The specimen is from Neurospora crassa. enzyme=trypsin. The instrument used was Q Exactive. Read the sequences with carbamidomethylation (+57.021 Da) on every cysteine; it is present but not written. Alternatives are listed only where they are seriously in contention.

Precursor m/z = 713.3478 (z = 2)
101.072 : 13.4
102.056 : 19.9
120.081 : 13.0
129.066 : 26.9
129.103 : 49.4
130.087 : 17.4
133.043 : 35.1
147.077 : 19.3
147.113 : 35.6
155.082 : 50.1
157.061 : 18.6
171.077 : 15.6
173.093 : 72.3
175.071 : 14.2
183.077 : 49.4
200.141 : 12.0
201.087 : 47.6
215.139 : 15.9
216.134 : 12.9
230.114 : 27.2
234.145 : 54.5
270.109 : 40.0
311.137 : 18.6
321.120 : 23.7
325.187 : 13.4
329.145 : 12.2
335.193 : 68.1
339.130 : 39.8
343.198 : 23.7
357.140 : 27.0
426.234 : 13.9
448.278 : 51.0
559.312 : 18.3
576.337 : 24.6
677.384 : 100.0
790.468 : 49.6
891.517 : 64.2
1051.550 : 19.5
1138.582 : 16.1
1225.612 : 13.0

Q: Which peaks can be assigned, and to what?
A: 101.072 is imm Q, 102.056 is a1, 129.103 is y1-H2O, 130.087 is y1-NH3, 133.043 is imm C(cam), 147.077 is SS-CO internal, 147.113 is y1, 157.061 is SS-H2O internal, 173.093 is a2, 175.071 is SS internal, 183.077 is b2-H2O, 201.087 is b2, 215.139 is TL internal, 216.134 is y2-H2O, 230.114 is TQ internal, 234.145 is y2, 270.109 is b3-H2O, 325.187 is LTQ-H2O internal, 335.193 is y3, 343.198 is LTQ internal, 357.140 is b4-H2O, 448.278 is y4, 559.312 is y5-NH3, 576.337 is y5, 677.384 is y6, 790.468 is y7, 891.517 is y8, 1051.550 is y9, 1138.582 is y10, 1225.612 is y11

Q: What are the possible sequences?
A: EASSCTLTQLTSK (99%)

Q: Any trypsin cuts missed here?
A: There are none.

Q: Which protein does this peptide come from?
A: Small ribosomal subunit protein eS1 (rps1, Q871N9), residues 175 to 187.